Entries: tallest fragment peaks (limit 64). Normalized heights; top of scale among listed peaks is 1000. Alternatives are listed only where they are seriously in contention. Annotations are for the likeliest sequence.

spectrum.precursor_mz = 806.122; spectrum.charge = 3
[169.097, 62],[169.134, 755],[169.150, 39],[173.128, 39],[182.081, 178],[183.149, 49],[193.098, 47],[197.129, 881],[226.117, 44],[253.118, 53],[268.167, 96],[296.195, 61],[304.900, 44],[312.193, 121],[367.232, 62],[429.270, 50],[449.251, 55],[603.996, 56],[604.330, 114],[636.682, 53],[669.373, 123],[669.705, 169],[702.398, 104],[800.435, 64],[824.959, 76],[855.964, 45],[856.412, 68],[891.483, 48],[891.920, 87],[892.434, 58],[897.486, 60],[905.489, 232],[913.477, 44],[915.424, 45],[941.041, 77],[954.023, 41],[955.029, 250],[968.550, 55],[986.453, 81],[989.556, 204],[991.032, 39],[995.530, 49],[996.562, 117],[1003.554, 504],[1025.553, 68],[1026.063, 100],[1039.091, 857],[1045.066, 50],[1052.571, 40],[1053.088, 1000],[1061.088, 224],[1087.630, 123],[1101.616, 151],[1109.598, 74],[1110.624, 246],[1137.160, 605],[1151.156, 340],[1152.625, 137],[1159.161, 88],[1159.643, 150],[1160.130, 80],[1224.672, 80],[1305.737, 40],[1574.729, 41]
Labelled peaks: a2 169.134; b2 197.129; internal PVA 268.167; b3 296.195; y3 312.193; b4 367.232; b8++ 449.251; y11-NH3++ 604.330; y13-NH3++ 702.398; b7 800.435; b15++ 824.959; b8 897.486; b17++ 955.029; b9 996.562; b18++ 1003.554; y18++ 1025.553; y18++ iso1 1026.063; y19-NH3++ 1052.571; b19++ 1053.088; y19++ 1061.088; b20++ 1101.616; y20++ 1110.624; b21++ 1151.156; y21++ 1159.161; y11 1224.672; y12-H2O 1305.737
Possible peptides:
* VPVAYNRPVPVSVNRPYPVPVP - 0.99
Explained intensity: 57%
Protein match: Uncharacterized protein (HERILL_LOCUS8684, A0A7R8URU7)
Residues: 375-396
Taxon: Hermetia illucens
Order not shown by the fragments: Y5-R7, P10-V11, S12-R15, P16-Y17

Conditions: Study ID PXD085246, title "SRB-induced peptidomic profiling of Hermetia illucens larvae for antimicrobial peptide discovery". The biological material was derived from Hermetia illucens. Sample conditions: material: whole larvae; time: fifth-instar larvae, 24 h after challenge; treatment: untreated control; extract: 8 M urea lysate, ultrafiltration filtrate (peptides). Measurement was carried out with no protease digestion. Mass spectrometer: Q Exactive HF-X. Fragmentation method: HCD.